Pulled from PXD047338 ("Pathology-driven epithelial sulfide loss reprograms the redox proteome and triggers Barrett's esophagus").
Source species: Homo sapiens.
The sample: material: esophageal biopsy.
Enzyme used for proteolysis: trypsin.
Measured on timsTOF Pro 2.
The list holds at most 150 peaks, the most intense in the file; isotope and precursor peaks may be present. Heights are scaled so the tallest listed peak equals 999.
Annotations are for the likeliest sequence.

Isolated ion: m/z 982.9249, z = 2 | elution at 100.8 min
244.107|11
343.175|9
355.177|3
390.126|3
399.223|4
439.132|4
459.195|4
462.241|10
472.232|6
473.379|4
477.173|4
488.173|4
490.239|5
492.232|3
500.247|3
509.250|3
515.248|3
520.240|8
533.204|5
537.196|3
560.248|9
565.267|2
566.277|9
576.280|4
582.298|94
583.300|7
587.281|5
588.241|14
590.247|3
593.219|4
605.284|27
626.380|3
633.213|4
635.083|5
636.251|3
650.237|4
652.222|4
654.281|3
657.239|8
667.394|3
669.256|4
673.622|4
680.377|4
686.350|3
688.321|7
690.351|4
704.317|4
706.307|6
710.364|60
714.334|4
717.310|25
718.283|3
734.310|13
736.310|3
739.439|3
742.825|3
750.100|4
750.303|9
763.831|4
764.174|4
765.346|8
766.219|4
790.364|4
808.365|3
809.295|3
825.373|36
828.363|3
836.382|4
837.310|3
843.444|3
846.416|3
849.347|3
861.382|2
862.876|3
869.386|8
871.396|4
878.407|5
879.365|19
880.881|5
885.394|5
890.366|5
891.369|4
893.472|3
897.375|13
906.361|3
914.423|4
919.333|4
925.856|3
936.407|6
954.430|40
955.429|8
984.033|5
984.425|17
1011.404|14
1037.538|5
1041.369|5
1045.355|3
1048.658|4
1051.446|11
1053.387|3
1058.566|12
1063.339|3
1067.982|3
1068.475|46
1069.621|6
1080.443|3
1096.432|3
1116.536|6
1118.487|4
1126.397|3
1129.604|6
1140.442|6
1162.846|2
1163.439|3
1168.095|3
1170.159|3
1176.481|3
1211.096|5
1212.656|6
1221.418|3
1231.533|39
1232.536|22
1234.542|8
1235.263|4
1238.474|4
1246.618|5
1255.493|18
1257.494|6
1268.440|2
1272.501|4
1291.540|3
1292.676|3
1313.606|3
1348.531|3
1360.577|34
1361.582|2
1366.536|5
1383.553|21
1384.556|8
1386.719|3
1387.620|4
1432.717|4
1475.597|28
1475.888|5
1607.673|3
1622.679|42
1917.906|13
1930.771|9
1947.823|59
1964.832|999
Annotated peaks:
244.107 → b2
343.175 → b3
472.232 → b4-H2O
490.239 → b4
565.267 → y4-NH3
582.298 → y4
583.300 → y4 M+1
710.364 → y5
734.310 → b6
808.365 → y6-NH3
825.373 → y6
861.382 → y13(2+)
869.386 → a7
879.365 → b7-H2O
880.881 → y14-H2O(2+)
897.375 → b7
936.407 → y7-H2O
954.430 → y7
955.429 → y7 M+1
1011.404 → b8
1051.446 → y8-NH3
1068.475 → y8
1140.442 → b9
1231.533 → y9
1232.536 → y9 M+1
1238.474 → b10-NH3
1255.493 → b10
1360.577 → y10
1361.582 → y10 M+1
1366.536 → b11-NH3
1383.553 → b11
1384.556 → b11 M+1
1475.597 → y11
1622.679 → y12
1964.832 → precursor
Leading candidate: WGVFDEYNEDQPFYR, probability 99%
Modifications: none
Formula: C92H117N21O28
Theoretical neutral mass: 1963.8377 Da
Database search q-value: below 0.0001
Source protein: Calcium-activated chloride channel regulator 4 (CLCA4, Q14CN2)
Residues: 162-176
Taxon: Homo sapiens
Order not shown by the fragments: W1-G2, P12-R15